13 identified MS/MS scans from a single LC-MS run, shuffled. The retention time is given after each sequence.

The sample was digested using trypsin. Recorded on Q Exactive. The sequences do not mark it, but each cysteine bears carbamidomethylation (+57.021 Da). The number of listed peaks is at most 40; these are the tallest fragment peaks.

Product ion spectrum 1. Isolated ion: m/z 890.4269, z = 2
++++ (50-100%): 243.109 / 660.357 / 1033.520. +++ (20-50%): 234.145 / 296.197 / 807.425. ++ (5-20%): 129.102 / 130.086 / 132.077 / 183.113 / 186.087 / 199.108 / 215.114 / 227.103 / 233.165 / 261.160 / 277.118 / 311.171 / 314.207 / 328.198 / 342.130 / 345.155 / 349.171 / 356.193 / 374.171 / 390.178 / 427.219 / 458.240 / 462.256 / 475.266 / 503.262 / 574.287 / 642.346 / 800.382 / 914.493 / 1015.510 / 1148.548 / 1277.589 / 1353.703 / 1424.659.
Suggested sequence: GGQLFEDPEFPTIDSK (confidence 0.99)
Annotation: 129.102 (y1-H2O+), 130.086 (y1-NH3+), 186.087 (GQ internal), 199.108 (PT internal), 215.114 (a3+), 227.103 (PE internal), 233.165 (LF-CO internal), 234.145 (y2+), 243.109 (b3+), 261.160 (LF internal), 277.118 (FE internal), 328.198 (a4+), 342.130 (EDP internal), 349.171 (y3+), 356.193 (b4+), 374.171 (PEF internal), 427.219 (PTID internal), 462.256 (y4+), 475.266 (a5+), 503.262 (b5+), 642.346 (y6-H2O+), 660.357 (y6+), 807.425 (y7+), 1015.510 (y9-H2O+), 1033.520 (y9+), 1148.548 (y10+), 1277.589 (y11+), 1424.659 (y12+)
RT (min): 79.7

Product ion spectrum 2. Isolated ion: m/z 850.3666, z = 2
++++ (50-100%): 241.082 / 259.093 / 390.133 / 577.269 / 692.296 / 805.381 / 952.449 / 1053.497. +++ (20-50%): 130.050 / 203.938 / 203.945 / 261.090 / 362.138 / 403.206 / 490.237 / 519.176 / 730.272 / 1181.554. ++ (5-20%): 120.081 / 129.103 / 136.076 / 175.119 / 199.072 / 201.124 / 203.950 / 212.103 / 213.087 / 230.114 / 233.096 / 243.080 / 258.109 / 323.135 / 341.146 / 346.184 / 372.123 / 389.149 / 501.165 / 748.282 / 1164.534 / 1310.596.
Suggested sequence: [Acetyl]-SEMEQTFLDSSGGGGR (confidence 0.99)
Annotation: 120.081 (immonium F), 130.050 (b1+), 175.119 (y1+), 212.103 (QT-H2O internal), 230.114 (QT internal), 233.096 (EM-CO internal), 241.082 (b2-H2O+), 243.080 (EM-H2O internal), 258.109 (EQ internal), 259.093 (b2+), 261.090 (EM internal), 346.184 (y4+), 362.138 (a3+), 372.123 (b3-H2O+), 389.149 (MEQ internal), 390.133 (b3+), 403.206 (y5+), 490.237 (y6+), 501.165 (b4-H2O+), 519.176 (b4+), 577.269 (y7+), 692.296 (y8+), 730.272 (b6-H2O+), 748.282 (b6+), 805.381 (y9+), 952.449 (y10+), 1053.497 (y11+), 1164.534 (y12-NH3+), 1181.554 (y12+), 1310.596 (y13+)
RT (min): 77.0

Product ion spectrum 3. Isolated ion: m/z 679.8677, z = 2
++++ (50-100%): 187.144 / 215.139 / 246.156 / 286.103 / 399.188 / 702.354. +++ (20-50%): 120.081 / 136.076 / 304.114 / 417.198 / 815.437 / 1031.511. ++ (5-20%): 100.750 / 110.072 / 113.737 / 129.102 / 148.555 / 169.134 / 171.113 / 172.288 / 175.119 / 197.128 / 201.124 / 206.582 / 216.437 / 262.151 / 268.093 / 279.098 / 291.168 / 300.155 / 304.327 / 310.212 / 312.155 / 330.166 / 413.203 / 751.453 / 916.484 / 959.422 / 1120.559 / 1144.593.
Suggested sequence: LTLDTIGVQGDAR (confidence 0.99)
Annotation: 171.113 (IG internal), 175.119 (y1+), 187.144 (a2+), 197.128 (b2-H2O+), 215.139 (b2+), 246.156 (y2+), 310.212 (b3-H2O+), 312.155 (TLD-H2O internal), 330.166 (TLD internal), 702.354 (y7+), 815.437 (y8+), 916.484 (y9+), 1031.511 (y10+), 1144.593 (y11+)
RT (min): 62.1

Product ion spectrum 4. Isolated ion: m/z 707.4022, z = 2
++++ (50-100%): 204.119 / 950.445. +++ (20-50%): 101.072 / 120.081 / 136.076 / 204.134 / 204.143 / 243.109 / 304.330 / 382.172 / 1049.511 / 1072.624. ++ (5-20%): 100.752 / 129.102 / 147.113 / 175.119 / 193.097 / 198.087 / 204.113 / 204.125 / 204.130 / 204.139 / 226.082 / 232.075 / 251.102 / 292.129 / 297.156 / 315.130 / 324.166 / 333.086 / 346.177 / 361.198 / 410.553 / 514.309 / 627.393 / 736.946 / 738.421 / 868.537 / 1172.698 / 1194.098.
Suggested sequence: QNVGFIQLNRPK (confidence 0.99)
Annotation: 101.072 (a1+), 120.081 (immonium F), 129.102 (y1-H2O+), 147.113 (y1+), 226.082 (b2-NH3+), 243.109 (b2+), 324.166 (b3-H2O+), 382.172 (b4-NH3+), 514.309 (y4+), 627.393 (y5+), 738.421 (y6-NH3+), 868.537 (y7+), 1072.624 (y9+)
RT (min): 56.8

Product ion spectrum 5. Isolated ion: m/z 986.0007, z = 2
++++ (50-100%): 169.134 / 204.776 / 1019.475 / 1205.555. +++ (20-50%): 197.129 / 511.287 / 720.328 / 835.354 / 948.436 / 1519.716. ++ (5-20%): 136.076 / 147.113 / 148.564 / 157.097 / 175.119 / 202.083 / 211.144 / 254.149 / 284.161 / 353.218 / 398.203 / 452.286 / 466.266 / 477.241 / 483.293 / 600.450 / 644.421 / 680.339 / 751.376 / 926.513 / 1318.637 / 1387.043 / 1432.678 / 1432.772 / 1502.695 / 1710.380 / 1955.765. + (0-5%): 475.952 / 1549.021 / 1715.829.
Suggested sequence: VGVPVSNLWAIDNESSQR (confidence 0.99)
Annotation: 157.097 (b2+), 169.134 (VP-CO internal), 175.119 (y1+), 197.129 (VP internal), 202.083 (SN internal), 254.149 (GVP internal), 284.161 (PVS internal), 353.218 (b4+), 398.203 (PVSN internal), 452.286 (b5+), 477.241 (y4+), 511.287 (PVSNL internal), 720.328 (y6+), 835.354 (y7+), 948.436 (y8+), 1019.475 (y9+), 1205.555 (y10+), 1318.637 (y11+), 1432.678 (y12+), 1502.695 (y13-NH3+), 1519.716 (y13+), 1715.829 (y15+)
RT (min): 79.9

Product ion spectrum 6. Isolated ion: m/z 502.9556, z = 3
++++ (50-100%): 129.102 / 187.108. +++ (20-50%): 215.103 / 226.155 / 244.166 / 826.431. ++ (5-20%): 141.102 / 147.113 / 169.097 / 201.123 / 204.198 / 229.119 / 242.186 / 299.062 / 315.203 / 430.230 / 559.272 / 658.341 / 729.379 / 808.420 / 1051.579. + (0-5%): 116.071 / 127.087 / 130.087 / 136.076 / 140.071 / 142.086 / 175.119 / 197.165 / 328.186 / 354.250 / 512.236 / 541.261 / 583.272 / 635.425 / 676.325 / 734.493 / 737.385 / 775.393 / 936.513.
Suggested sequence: DVLKPKPAVEDAPK (confidence 0.99)
Annotation: 129.102 (y1-H2O+), 130.087 (y1-NH3+), 141.102 (PA-CO internal), 147.113 (y1+), 169.097 (PA internal), 187.108 (a2+), 201.123 (VE-CO internal), 215.103 (b2+), 226.155 (y2-H2O+), 229.119 (VE internal), 242.186 (LK internal), 244.166 (y2+), 315.203 (y3+), 328.186 (b3+), 354.250 (KPK internal), 430.230 (y4+), 512.236 (PAVED internal), 541.261 (y5-H2O+), 559.272 (y5+), 583.272 (PAVEDA internal), 658.341 (y6+), 729.379 (y7+), 808.420 (y8-H2O+), 826.431 (y8+), 936.513 (y9-H2O+), 1051.579 (y10+)
RT (min): 36.0

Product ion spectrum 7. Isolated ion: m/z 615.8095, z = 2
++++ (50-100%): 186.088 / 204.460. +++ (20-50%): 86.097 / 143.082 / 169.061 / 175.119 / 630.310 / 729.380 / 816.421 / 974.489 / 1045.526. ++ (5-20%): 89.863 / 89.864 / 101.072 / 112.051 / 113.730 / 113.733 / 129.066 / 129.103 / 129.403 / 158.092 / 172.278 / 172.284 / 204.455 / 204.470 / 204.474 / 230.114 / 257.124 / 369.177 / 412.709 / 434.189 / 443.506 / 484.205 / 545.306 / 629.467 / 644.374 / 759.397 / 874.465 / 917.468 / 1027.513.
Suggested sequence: GQAGTGDVAEAVR (confidence 0.99)
Annotation: 101.072 (immonium Q), 129.066 (AG internal), 158.092 (a2+), 169.061 (b2-NH3+), 175.119 (y1+), 186.088 (b2+), 230.114 (AGT internal), 257.124 (b3+), 545.306 (y5+), 644.374 (y6+), 759.397 (y7+), 816.421 (y8+), 917.468 (y9+), 974.489 (y10+), 1027.513 (y11-H2O+), 1045.526 (y11+)
RT (min): 36.6

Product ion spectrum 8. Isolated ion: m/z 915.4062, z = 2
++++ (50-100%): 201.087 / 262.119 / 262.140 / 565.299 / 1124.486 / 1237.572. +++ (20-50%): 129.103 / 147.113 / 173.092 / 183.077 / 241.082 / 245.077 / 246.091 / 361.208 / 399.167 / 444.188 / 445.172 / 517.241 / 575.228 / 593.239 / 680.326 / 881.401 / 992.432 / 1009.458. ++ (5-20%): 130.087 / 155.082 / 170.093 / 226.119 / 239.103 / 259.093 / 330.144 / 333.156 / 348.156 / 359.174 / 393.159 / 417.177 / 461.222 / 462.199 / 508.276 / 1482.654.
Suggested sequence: EAFNMIDQNSDGFVDK (confidence 0.99)
Annotation: 129.103 (y1-H2O+), 130.087 (y1-NH3+), 147.113 (y1+), 173.092 (a2+), 183.077 (b2-H2O+), 201.087 (b2+), 246.091 (NM internal), 262.119 (FN internal), 262.140 (y2+), 330.144 (b3-H2O+), 333.156 (AFN internal), 348.156 (b3+), 359.174 (NMI internal), 361.208 (y3+), 393.159 (FNM internal), 444.188 (b4-H2O+), 445.172 (b4-NH3+), 462.199 (b4+), 508.276 (y4+), 565.299 (y5+), 575.228 (b5-H2O+), 593.239 (b5+), 680.326 (y6+), 881.401 (y8+), 992.432 (y9-NH3+), 1009.458 (y9+), 1124.486 (y10+), 1237.572 (y11+), 1482.654 (y13+)
RT (min): 70.1

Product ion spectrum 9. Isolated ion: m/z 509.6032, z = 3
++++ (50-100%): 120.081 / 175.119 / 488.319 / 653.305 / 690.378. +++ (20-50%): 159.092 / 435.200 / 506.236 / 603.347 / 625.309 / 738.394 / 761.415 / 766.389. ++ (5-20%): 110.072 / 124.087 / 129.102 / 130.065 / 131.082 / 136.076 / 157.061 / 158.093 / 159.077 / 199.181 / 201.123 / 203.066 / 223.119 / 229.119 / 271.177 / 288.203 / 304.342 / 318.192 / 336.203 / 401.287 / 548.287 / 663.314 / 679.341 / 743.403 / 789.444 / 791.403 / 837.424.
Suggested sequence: RYDAFLASDSLIR (confidence 0.99)
Annotation: 120.081 (immonium F), 131.082 (AS-CO internal), 136.076 (immonium Y), 158.093 (y1-NH3+), 159.077 (AS internal), 175.119 (y1+), 201.123 (SL internal), 203.066 (SD internal), 271.177 (y2-NH3+), 288.203 (y2+), 401.287 (y3+), 435.200 (b3+), 488.319 (y4+), 506.236 (b4+), 603.347 (y5+), 625.309 (a5+), 653.305 (b5+), 690.378 (y6+), 738.394 (a6+), 743.403 (y7-H2O+), 761.415 (y7+), 766.389 (b6+), 837.424 (b7+)
RT (min): 71.2

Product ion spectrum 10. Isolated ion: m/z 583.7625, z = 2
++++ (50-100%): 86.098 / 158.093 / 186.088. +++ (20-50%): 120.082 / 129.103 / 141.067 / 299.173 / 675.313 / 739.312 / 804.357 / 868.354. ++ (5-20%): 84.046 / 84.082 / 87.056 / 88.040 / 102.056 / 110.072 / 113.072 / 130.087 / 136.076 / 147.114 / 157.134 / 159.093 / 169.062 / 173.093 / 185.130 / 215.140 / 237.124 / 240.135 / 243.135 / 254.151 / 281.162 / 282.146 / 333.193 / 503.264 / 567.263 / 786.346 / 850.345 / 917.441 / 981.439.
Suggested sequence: NALEGDSM[Oxidation]WK (confidence 0.99)
Annotation: 84.046 (immonium E-H2O), 84.082 (immonium K-NH3), 86.098 (immonium L/I), 87.056 (a1+), 88.040 (immonium D), 102.056 (immonium E), 129.103 (y1-H2O+), 130.087 (y1-NH3+), 147.114 (y1+), 157.134 (AL-CO internal), 158.093 (a2+), 159.093 (immonium W), 169.062 (b2-NH3+), 185.130 (AL internal), 186.088 (b2+), 215.140 (LE-CO internal), 243.135 (LE internal), 281.162 (b3-H2O+), 282.146 (b3-NH3+), 299.173 (b3+), 333.193 (y2+), 503.264 (y4-CH4SO+), 567.263 (y4+), 675.313 (y6-CH4SO+), 739.312 (y6+), 804.357 (y7-CH4SO+), 850.345 (y7-H2O+), 868.354 (y7+), 917.441 (y8-CH4SO+), 981.439 (y8+)
RT (min): 46.0

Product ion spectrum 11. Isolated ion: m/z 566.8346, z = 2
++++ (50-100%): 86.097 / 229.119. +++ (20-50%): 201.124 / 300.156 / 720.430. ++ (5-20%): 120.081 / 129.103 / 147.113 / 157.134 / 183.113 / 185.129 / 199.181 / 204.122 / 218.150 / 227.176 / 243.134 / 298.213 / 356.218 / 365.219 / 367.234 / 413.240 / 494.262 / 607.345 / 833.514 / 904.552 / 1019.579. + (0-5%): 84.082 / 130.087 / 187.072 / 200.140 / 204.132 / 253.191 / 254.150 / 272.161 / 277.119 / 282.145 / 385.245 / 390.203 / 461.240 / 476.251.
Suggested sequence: LDALLLEFAK (confidence 0.99)
Annotation: 84.082 (immonium K-NH3), 86.097 (immonium L/I), 120.081 (immonium F), 129.103 (y1-H2O+), 130.087 (y1-NH3+), 147.113 (y1+), 157.134 (AL-CO internal), 185.129 (AL internal), 187.072 (DA internal), 199.181 (LL-CO internal), 200.140 (y2-H2O+), 201.124 (a2+), 218.150 (y2+), 227.176 (LL internal), 229.119 (b2+), 243.134 (LE internal), 272.161 (a3+), 277.119 (EF internal), 282.145 (b3-H2O+), 298.213 (ALL internal), 300.156 (b3+), 356.218 (LLE internal), 365.219 (y3+), 385.245 (a4+), 390.203 (LEF internal), 413.240 (b4+), 461.240 (LEFA internal), 476.251 (y4-H2O+), 494.262 (y4+), 607.345 (y5+), 720.430 (y6+), 833.514 (y7+), 904.552 (y8+), 1019.579 (y9+)
RT (min): 89.7

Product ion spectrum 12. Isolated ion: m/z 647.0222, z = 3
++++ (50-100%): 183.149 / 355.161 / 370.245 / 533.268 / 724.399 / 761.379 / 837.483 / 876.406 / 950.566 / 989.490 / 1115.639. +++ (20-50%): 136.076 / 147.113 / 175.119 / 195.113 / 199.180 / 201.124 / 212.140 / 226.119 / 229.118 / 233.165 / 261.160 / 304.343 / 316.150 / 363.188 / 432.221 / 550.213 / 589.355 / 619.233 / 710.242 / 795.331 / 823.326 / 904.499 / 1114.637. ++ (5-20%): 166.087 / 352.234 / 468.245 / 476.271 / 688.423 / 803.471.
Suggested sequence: KLQPQEIIIDDLTQER (confidence 0.99)
Annotation: 175.119 (y1+), 201.124 (ID-CO internal), 226.119 (QP internal), 229.118 (ID internal), 352.234 (b3-H2O+), 355.161 (PQE internal), 370.245 (b3+), 432.221 (y3+), 468.245 (PQEI internal), 533.268 (y4+), 724.399 (b6+), 761.379 (y6+), 837.483 (b7+), 876.406 (y7+), 950.566 (b8+), 989.490 (y8+)
RT (min): 81.0

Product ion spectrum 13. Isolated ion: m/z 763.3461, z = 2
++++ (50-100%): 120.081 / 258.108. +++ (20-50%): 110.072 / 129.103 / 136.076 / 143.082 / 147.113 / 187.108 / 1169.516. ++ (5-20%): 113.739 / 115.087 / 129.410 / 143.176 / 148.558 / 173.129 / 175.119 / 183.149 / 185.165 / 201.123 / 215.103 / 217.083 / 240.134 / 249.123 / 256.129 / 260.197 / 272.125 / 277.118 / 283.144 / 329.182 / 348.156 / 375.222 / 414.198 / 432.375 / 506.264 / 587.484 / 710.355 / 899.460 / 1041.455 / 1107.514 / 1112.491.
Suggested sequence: AADVGADDTGFMDIK (confidence 0.99)
Annotation: 115.087 (a2+), 120.081 (immonium F), 129.103 (y1-H2O+), 143.082 (b2+), 147.113 (y1+), 187.108 (DV-CO internal), 215.103 (DV internal), 217.083 (DT internal), 258.108 (b3+), 260.197 (y2+), 272.125 (DVG internal), 375.222 (y3+), 414.198 (b5+), 506.264 (y4+), 710.355 (y6+), 1041.455 (y9+), 1112.491 (y10+), 1169.516 (y11+)
RT (min): 67.1